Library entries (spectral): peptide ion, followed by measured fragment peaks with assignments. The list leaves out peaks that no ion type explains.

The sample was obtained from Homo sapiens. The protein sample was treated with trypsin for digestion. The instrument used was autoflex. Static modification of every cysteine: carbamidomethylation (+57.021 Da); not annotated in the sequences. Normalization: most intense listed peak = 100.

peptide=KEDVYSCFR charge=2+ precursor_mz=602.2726
```text
> 355.157  24 = b3-H2O
> 373.172  17 = b3
> 454.228  16 = b4-H2O
> 482.219  16 = y3
> 569.253  27 = y4
> 593.769  27 = precursor-NH3²⁺
> 715.287  24 = y5-NH3
> 732.310  100 = y5
> 831.381  96 = y6
> 946.402  76 = y7
> 1057.438  14 = y8-H2O
> 1075.443  60 = y8
> 1076.456  64 = y8+i
```
P(correct): 99%

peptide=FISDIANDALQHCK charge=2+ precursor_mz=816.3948
```text
> 233.162  21 = a2
> 261.158  23 = b2
> 348.189  36 = b3
> 444.201  68 = y3
> 463.214  81 = b4
> 548.307  36 = a5
> 572.260  19 = y4
> 576.305  9 = b5
> 585.282  18 = y10²⁺
> 629.327  12 = b6-H2O
> 647.347  17 = b6
> 677.806  11 = y12-NH3²⁺
> 685.339  21 = y5
> 686.321  49 = y12²⁺
> 742.856  24 = y13²⁺
> 756.381  46 = y6
> 807.882  36 = precursor-NH3²⁺
> 853.387  12 = y7-H2O
> 871.398  24 = y7
> 876.409  9 = b8
> 985.453  57 = y8
> 1056.483  100 = y9
> 1169.573  19 = y10
> 1284.589  17 = y11
> 1371.642  38 = y12
```
P(correct): 99%

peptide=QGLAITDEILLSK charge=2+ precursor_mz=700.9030
```text
> 234.144  7 = y2
> 353.176  38 = b4-NH3
> 459.205  15 = internal ITDE
> 460.309  17 = y4
> 691.896  60 = precursor-H2O²⁺
> 817.457  13 = y7
> 918.510  100 = y8
> 1031.592  39 = y9
> 1102.630  46 = y10
```
P(correct): 99%